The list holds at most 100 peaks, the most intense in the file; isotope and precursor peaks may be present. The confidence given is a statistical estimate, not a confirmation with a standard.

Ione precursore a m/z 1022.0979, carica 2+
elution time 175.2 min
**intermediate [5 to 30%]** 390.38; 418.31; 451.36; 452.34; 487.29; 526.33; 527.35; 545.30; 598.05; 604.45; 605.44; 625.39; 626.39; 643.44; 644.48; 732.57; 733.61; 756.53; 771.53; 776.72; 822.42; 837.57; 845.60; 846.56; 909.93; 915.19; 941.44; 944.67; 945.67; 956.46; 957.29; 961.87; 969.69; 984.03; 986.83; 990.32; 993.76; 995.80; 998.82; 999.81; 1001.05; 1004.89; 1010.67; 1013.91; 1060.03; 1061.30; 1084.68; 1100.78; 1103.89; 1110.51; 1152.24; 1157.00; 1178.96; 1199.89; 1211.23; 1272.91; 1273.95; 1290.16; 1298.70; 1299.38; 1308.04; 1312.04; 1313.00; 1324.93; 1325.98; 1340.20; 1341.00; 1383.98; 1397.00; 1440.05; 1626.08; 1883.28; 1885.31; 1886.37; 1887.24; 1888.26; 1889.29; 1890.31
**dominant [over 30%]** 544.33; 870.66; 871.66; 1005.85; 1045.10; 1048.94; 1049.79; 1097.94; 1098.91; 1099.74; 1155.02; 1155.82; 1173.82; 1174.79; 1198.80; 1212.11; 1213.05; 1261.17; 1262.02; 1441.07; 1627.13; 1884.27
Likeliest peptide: (tmtpro)-LGEGALVNDVLQELIR, good
PTMs: a TMTpro tag on the N-terminus; Formula: C84[13C]7H156N22[15N]2O28; Error: +5.7 ppm; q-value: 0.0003
Fragment assignments: 390.38 a1, 418.31 b1, 604.45 b3, 643.44 b4-H2O, 732.57 b5, 733.61 b5 isotope, 771.53 y6, 845.60 b6, 846.56 b6 isotope, 870.66 y7, 944.67 b7, 1099.74 y9, 1173.82 b9, 1198.80 y10, 1199.89 y10 isotope, 1272.91 b10, 1440.05 y13, 1626.08 y15

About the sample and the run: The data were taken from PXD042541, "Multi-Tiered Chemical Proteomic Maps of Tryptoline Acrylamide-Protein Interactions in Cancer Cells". Taxonomy: Homo sapiens. Sample conditions: strain: Ramos; material: cells. The digesting enzyme was trypsin. These are CID spectra. The fragment scans are low resolution (about ±0.5 m/z).